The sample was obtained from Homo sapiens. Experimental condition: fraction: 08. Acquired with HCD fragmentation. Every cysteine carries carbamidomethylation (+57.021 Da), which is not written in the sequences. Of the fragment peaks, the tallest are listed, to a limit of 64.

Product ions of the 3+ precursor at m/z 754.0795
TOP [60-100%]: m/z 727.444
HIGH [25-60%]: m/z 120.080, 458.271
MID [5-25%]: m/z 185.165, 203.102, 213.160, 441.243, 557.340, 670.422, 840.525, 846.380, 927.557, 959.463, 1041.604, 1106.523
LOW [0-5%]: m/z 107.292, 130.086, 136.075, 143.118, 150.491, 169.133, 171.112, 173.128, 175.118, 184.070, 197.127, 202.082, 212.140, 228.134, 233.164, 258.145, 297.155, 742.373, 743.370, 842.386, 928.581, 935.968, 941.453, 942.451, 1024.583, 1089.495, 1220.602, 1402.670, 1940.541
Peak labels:
727.444 y7
120.080 Imm-F
458.271 y4
185.165 a2
213.160 b2
557.340 y5
670.422 y6
1041.604 y10
840.525 y8
203.102 internal TT
959.463 b9
1106.523 b10
927.557 y9
441.243 y4-NH3
846.380 b8
228.134 internal IN
184.070 internal NS-H2O
1089.495 b10-NH3
171.112 internal IG
941.453 b9-H2O
175.118 y1
258.145 internal SIG
202.082 internal NS
1402.670 b13-H2O
143.118 internal IG-CO
197.127 internal VP
1024.583 y10-NH3
169.133 internal VP-CO
Top candidate: VLTTDNSDLFINSIGIVPSVR
Probability: 99%
Modifications: none
Formula: C100H166N26O33
Precursor error: +2.5 ppm
Intensity explained: 89%
Cleavages seen: 12 of 20
Source protein: Prenylcysteine oxidase 1 (PCYOX1, Q9UHG3)
Protein positions: 370-390
Neutral mass: 2259.217 Da
Order not fixed by the main ion series: V1-L2, T3-D8, P18-V20